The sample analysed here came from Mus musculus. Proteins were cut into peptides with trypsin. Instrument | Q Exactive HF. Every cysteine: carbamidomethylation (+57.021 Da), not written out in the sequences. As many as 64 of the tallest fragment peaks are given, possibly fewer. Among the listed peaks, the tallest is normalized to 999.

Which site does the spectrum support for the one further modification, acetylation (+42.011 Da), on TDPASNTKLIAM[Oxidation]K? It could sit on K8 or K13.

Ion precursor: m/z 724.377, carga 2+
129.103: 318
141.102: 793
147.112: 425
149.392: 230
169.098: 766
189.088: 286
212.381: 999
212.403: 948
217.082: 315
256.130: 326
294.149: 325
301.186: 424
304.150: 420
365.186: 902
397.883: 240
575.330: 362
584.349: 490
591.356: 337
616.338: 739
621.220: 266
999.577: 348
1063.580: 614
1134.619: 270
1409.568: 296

The site is K8, and the peptide is written TDPASNTK[Acetyl]LIAM[Oxidation]K. y(1) at 147.112, y(3) at 365.186 and y(5) at 591.356: consistent with K8, not with K13.

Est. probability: 99%
Identified fragments: 129.10: y(1)-H2O | 147.11: y(1) | 189.09: a(2) | 217.08: b(2) | 256.13: internal PAS | 294.15: y(2) | 301.19: y(3)-CH4SO | 365.19: y(3) | 591.36: y(5) | 616.34: y(11)(2+) | 999.58: y(9)-CH4SO | 1063.58: y(9) | 1134.62: y(10)